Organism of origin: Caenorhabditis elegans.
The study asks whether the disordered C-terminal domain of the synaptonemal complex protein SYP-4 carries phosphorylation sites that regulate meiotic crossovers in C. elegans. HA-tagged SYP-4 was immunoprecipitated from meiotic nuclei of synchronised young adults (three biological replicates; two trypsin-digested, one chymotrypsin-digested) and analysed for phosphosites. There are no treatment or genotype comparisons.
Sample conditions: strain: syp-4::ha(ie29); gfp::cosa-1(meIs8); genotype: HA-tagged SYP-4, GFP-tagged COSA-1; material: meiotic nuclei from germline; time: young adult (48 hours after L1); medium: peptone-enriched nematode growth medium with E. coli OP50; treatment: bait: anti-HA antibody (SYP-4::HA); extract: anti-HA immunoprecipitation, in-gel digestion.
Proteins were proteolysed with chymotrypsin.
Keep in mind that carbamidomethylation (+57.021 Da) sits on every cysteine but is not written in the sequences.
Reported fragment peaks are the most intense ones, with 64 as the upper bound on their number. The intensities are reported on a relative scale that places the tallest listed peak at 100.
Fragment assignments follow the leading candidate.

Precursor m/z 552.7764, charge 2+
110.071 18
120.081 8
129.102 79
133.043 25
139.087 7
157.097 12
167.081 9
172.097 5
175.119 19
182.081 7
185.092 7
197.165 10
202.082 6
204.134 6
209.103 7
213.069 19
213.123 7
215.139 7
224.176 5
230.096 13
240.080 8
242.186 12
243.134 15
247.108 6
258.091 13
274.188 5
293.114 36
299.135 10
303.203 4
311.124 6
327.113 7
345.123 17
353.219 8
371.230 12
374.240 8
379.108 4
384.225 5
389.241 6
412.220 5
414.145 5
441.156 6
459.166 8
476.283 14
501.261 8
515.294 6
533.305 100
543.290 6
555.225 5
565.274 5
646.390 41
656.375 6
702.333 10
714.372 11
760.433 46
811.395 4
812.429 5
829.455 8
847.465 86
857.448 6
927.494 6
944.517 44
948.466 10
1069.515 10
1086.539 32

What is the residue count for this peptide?
Residues: 10.

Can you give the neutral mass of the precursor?
Computed: 1103.538 Da. Method: (m/z − 1.00728) × 2.

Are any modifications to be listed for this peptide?
No, none.

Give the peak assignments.
y1: 175.119
y2: 274.188
y4: 476.283
y5: 533.305
y6: 646.390
y7: 760.433
y8: 847.465
y9: 944.517
b2: 258.091
b3: 345.123
b4: 459.166
y5-H2O: 515.294
y8-H2O: 829.455
y9-NH3: 927.494
b2-H2O: 240.080
b3-H2O: 327.113
b4-H2O: 441.156
b5-NH3: 555.225
a1: 133.043
a2: 230.096
internal PS-CO: 157.097
internal PS-H2O: 167.081
internal PS: 185.092
internal SN: 202.082
internal PSN: 299.135
internal PSNL: 412.220

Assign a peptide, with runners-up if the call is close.
- CPSNLGTTVR: confident

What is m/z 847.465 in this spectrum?
Peak m/z 847.465 -> y8: the last 8 residues (SNLGTTVR), charge 1+.

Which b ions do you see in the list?
b2, b3 and b4.